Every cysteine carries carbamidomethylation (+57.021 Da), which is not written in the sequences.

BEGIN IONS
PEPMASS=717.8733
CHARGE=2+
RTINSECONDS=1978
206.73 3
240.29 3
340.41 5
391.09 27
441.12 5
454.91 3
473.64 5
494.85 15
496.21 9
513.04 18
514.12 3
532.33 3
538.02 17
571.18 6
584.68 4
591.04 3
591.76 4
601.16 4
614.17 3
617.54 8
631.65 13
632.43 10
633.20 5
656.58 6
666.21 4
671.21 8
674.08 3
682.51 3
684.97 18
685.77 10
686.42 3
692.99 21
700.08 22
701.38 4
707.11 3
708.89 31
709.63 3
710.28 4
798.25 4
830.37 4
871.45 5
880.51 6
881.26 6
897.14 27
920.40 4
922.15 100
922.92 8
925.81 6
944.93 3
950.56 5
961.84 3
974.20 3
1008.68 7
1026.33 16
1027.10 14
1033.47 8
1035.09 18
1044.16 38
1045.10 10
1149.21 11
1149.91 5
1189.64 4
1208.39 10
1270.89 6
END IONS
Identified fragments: y3 (391.09); y4 (538.02); y6 (710.28); y8 (922.15); y9 (1035.09); y10 (1149.21); y11^2 (631.65); b5 (513.04); b9 (897.14); b10 (1044.16); y5-H2O (591.04); y6-NH3 (692.99); b5-H2O (494.85); b5-NH3 (496.21); b7-H2O (707.11); b10-H2O (1026.33); a8 (798.25); precursor-H2O^2 (708.89); b5 13C (514.12); b10 13C (1045.10)
Match: ATLNLPDTAFPM[+15.9949]K
Match confidence: very high
PTMs: oxidation on M12 | Elemental formula: C64H103N15O20S | Monoisotopic mass: 1433.7225 Da | Explained intensity: 60% | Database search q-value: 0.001

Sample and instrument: Protein digestion was performed with trypsin. Instrument = LTQ Orbitrap; fragmentation = CID. Fragment tolerance: 0.5 m/z.